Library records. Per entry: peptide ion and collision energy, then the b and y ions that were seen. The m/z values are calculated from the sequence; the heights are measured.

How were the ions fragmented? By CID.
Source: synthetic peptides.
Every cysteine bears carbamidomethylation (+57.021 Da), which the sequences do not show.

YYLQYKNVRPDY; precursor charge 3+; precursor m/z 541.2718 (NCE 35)
[182.08, 5.0] <y1>
[327.13, 11.0] <b2>
[394.16, 3.0] <y3>
[430.22, 2.0] <b6++>
[440.22, 2.0] <b3>
[446.24, 2.0] <y7++>
[487.24, 3.0] <b7++>
[527.77, 4.0] <y8++>
[550.26, 4.0] <y4>
[568.28, 2.0] <b4>
[591.80, 5.0] <y9++>
[614.83, 3.0] <b9++>
[648.34, 82.0] <y10++>
[649.33, 100.0] <y5>
[663.35, 1.0] <b10++>
[720.87, 20.0] <b11++>
[729.87, 42.0] <y11++>
[731.34, 2.0] <b5>
[763.37, 7.0] <y6>

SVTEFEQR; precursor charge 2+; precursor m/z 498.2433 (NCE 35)
[175.12, 12.0] <y1>
[187.11, 27.0] <b2>
[288.16, 9.0] <b3>
[303.18, 10.0] <y2>
[405.19, 71.0] <y6++>
[417.20, 15.0] <b4>
[432.22, 18.0] <y3>
[454.73, 4.0] <y7++>
[564.27, 5.0] <b5>
[579.29, 38.0] <y4>
[693.31, 4.0] <b6>
[708.33, 20.0] <y5>
[809.38, 100.0] <y6>
[821.37, 8.0] <b7>

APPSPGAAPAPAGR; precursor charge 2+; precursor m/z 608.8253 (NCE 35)
[266.15, 3.0] <b3>
[353.18, 29.0] <b4>
[400.23, 7.0] <y4>
[432.74, 34.0] <y10++>
[450.23, 3.0] <b5>
[471.27, 2.0] <y5>
[476.25, 3.0] <y11++>
[507.26, 3.0] <b6>
[524.78, 47.0] <y12++>
[568.32, 39.0] <y6>
[573.31, 100.0] <y13++>
[578.29, 11.0] <b7>
[639.36, 15.0] <y7>
[649.33, 22.0] <b8>
[710.39, 4.0] <y8>
[767.42, 8.0] <y9>
[817.42, 6.0] <b10>
[864.47, 92.0] <y10>
[951.50, 9.0] <y11>
[1048.55, 80.0] <y12>